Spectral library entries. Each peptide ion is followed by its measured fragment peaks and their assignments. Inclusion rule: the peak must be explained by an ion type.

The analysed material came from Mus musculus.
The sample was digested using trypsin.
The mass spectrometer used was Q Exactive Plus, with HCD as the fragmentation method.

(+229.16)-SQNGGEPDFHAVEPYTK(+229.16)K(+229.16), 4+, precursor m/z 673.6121
> 102.06 10 imm. E
> 110.07 100 imm. H
> 120.08 34 imm. F
> 136.08 44 imm. Y
> 209.10 18 internal-HA
> 213.09 25 internal-PD
> 230.17 94 tag ion
> 285.13 20 internal-FH
> 376.27 36 y1
> 445.26 24 b2
> 547.85 86 y5²⁺
> 603.37 11 y6-H2O²⁺
> 612.37 25 y6²⁺
> 649.80 10 b10²⁺
> 650.30 11 b10²⁺ iso1
> 661.91 30 y7²⁺
> 697.42 42 y8²⁺
> 774.39 15 a6
> 802.39 44 b6
> 1014.47 39 b8
> 1161.53 18 b9
Est. probability: 99%

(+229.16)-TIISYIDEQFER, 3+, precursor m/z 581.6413
> 101.07 6 imm. Q
> 120.08 10 imm. F
> 136.08 100 imm. Y
> 158.09 6 y1-NH3
> 175.12 32 y1
> 217.08 6 internal-DE-CO
> 229.12 5 internal-ID
> 230.17 16 tag ion
> 245.08 9 internal-DE
> 277.12 5 internal-FE
> 304.16 8 y2
> 331.22 26 b1
> 373.13 6 internal-DEQ
> 416.30 8 a2
> 434.20 5 y3-NH3
> 444.30 44 b2
> 451.23 13 y3
> 529.39 5 a3
> 557.38 30 b3
> 561.28 4 y4-H2O
> 579.29 14 y4
> 616.42 5 a4
> 626.40 48 b4-H2O
> 644.41 49 b4
> 690.32 7 y5-H2O
> 708.33 22 y5
> 779.48 9 a5
> 789.47 13 b5-H2O
> 807.48 13 b5
> 823.35 42 y6
> 936.44 9 y7
Est. probability: 99%

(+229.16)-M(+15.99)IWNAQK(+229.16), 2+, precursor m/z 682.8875
> 230.17 59 tag ion
> 376.27 19 y1
> 377.20 7 b1
> 426.29 10 b2-CH4SO
> 504.33 8 y2
> 575.37 8 y3
> 612.37 4 b3-CH4SO
> 650.89 100 precursor-CH4SO²⁺
> 672.39 2 y4-NH3
> 689.41 9 y4
> 726.41 7 b4-CH4SO
> 797.45 3 b5-CH4SO
> 875.49 9 y5
> 925.50 3 b6-CH4SO
> 988.58 4 y6
Est. probability: 99%

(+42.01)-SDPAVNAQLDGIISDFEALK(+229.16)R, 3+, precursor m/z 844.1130
> 101.07 10 imm. Q
> 141.10 26 internal-PA-CO
> 158.09 8 y1-NH3
> 169.10 61 internal-PA
> 175.12 19 y1
> 186.09 10 internal-NA
> 200.10 11 internal-AQ
> 213.09 7 internal-DP
> 227.06 13 b2-H2O
> 230.17 13 tag ion
> 268.16 16 internal-PAV
> 284.12 19 internal-DPA
> 285.15 8 internal-AVN
> 286.14 11 internal-LDG
> 314.15 16 internal-NAQ
> 324.12 11 b3-H2O
> 342.13 100 b3
> 358.75 7 y4²⁺
> 382.21 12 internal-PAVN
> 395.15 10 b4-H2O
> 413.16 53 b4
> 453.24 9 internal-PAVNA
> 496.81 28 y6²⁺
> 512.23 7 b5
> 597.83 7 y8²⁺
> 654.38 12 y9²⁺
> 716.49 9 y4
> 739.43 44 y11²⁺
> 796.94 17 y12²⁺
> 853.48 15 y13²⁺
> 909.00 9 y14-NH3²⁺
> 917.51 7 y14²⁺
> 918.01 10 y14²⁺ iso1
> 953.03 9 y15²⁺
> 953.53 13 y15²⁺ iso1
> 992.60 14 y6
> 1010.05 18 y16²⁺
> 1194.66 16 y8
> 1307.75 15 y9
Est. probability: 99%